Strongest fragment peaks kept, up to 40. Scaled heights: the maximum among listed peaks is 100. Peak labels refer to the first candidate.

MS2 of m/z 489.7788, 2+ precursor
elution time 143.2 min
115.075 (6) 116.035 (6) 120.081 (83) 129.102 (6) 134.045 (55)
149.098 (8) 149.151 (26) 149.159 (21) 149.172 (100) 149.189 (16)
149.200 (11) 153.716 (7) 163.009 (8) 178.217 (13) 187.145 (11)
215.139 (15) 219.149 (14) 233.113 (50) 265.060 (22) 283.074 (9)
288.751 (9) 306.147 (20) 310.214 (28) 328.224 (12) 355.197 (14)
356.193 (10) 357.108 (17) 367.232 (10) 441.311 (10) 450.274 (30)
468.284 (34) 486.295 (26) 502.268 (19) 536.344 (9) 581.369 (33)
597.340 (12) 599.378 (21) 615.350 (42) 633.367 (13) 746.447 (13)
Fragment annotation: 134.045: y(1)+ +D, 233.113: y(2)+ +V, 215.139: b(2)+ +IT, 328.224: b(3)+ +L, 441.311: b(4)+ +L, 599.378: b(6)+ +SA, 746.447: b(7)+ +F, 116.035: y(1)-H2O+, 310.214: b(3)-H2O+, 581.369: b(6)-H2O+, 187.145: a(2)+, 306.147: SAF internal, 120.081: Imm-F
Top hit: ITLLSAFVD
P(correct): 0.99
Elemental formula: C46H75N9O14
Calculated monoisotopic mass: 977.5433 Da
Precursor mass error: -0.3 ppm
Matched intensity: 41%
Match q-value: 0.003
Observed mass: 977.543 Da
Cleavage: one end was not made by the enzyme

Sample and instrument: In terms of species, the sample is from Macaca mulatta. High Select depletion of abundant plasma proteins, detergent-cocktail extraction, precipitation and on-pellet trypsin digestion (SEPOD); nano-LC on 65 cm CSH C18 column, 180 min gradient, Orbitrap Fusion Lumos DDA, 240k MS1, HCD MS2 in Orbitrap. Sample details: material: depleted plasma; health: cortical injury of primary motor cortex; time: 14 days after injury (before second infusion). Digestion was done with trypsin. Acquired on Orbitrap Fusion Lumos with HCD.